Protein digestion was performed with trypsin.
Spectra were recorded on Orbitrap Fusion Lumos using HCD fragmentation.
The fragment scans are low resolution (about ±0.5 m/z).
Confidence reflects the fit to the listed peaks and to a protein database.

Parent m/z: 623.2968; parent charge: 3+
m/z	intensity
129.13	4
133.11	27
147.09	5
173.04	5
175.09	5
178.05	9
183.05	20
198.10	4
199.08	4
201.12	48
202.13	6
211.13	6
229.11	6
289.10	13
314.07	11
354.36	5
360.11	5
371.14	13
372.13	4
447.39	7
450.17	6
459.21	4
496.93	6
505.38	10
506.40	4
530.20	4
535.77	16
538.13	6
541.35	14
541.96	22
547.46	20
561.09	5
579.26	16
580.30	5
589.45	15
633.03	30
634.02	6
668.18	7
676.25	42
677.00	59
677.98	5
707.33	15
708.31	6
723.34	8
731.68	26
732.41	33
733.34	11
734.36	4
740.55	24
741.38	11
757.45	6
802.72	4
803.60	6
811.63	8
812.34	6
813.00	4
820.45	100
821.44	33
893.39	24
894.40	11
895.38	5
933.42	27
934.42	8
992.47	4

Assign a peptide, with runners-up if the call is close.
1. EVC(+57.02)QSSGQVWKEQFR (prob. 99%)

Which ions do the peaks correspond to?
y1	175.09
a2	201.12
b2-H2O	211.13
b2	229.11
y5 2+	354.36
b3-H2O	371.14
b3-H2O isotope	372.13
y6 2+	447.39
y3	450.17
y7 2+	496.93
y13 3+	547.46
y4	579.26
y4 isotope	580.30
y9 2+	589.45
y10 2+	633.03
y11 2+	676.25
y5	707.33
y5 isotope	708.31
y12 2+	740.55
y13 2+	820.45
y6	893.39
y6 isotope	894.40
y7	992.47

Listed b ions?
b2.

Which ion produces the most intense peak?
The peak at m/z 820.45 is the ion y13 2+, which here means the last 13 residues (CQSSGQVWKEQFR), charge 2+.

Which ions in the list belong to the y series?
y1, y3, y4, y5, y6, y7, y9, y10, y11, y12 and y13.

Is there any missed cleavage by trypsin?
Number missed: 1, directly after K11.